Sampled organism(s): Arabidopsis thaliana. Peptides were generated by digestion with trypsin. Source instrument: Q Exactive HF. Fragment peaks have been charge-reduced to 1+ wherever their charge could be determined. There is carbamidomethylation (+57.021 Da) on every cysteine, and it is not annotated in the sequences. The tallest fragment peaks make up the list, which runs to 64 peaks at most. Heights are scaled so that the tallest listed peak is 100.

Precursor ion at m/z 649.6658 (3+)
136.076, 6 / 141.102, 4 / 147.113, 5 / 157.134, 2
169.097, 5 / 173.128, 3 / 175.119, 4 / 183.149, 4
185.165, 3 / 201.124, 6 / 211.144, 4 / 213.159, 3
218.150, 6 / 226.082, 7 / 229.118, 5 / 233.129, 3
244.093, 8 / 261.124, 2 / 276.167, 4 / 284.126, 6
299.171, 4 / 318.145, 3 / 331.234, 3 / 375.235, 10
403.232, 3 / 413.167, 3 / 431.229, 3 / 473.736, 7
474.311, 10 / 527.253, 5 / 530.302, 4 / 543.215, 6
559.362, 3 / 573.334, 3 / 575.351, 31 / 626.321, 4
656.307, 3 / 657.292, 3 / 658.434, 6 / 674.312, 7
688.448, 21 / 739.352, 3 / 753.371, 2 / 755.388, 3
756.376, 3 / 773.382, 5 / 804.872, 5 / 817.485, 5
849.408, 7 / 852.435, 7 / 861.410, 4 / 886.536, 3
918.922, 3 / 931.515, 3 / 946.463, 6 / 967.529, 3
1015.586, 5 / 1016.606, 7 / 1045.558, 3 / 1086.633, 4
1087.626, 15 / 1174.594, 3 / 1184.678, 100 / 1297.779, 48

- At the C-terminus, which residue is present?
  Arginine, i.e. R.

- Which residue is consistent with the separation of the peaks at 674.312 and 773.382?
  Observed 99.070, residue mass 99.068, matched to valine (V).

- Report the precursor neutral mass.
  Computed: 1945.976 Da. Method: (m/z − 1.00728) × 3.

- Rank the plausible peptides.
  ENPYGLVENNELTVVTR
Conf.: almost certain

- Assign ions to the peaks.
    175.119 y1
  276.167 y2
  375.235 y3
  474.311 y4
  575.351 y5
  688.448 y6
  817.485 y7
  931.515 y8
  1045.558 y9
  1174.594 y10
  852.435 y15^2+
  244.093 b2
  674.312 b6
  773.382 b7
  226.082 b2-H2O
  543.215 b5-H2O
  656.307 b6-H2O
  657.292 b6-NH3
  318.145 internal PYG
  431.229 internal PYGL
  136.076 immonium Y

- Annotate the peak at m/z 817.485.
  m/z 817.485 is assigned as y7, that is, the last 7 residues (ELTVVTR), charge 1+.

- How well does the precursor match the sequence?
  With a calculated m/z of 649.6654, the error comes to +0.5 ppm.

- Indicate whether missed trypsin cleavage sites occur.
  Zero.

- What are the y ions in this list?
  y1, y2, y3, y4, y5, y6, y7, y8, y9, y10 and y15.